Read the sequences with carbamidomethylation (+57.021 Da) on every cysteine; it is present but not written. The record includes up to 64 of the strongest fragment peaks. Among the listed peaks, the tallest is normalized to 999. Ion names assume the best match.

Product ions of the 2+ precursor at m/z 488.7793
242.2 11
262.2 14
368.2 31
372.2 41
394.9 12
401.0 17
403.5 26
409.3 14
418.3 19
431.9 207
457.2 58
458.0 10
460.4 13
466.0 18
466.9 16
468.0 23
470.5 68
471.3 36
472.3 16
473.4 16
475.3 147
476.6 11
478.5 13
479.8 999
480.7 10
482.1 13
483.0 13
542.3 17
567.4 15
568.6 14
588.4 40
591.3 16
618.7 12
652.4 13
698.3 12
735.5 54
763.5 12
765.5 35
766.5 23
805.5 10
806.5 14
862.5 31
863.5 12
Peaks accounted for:
475.3	y5
735.5	y7 +FL
368.2	y7^2
457.2	y5-18
372.2	b3-17
479.8	p-18^2
458.0	y5-18 13C
Best hit: QIFLGGVDK
Certainty: 85%
Also possible: IQM[Oxidation]RTRR - 10%
Another sequence also explains some of the peaks.
Modified residues: none
Monoisotopic mass: 975.5389 Da
Precursor error: +5.2 ppm
Explained intensity: 61%
Order not shown by the fragments: Q1-I2, F3-L4, G5-K9

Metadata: The specimen is from Homo sapiens. The sample: strain: 293FT; material: cell lysate immunoprecipitate; extract: co-immunoprecipitation, in-gel tryptic digest. MS2 resolution: low (0.5 m/z tolerance).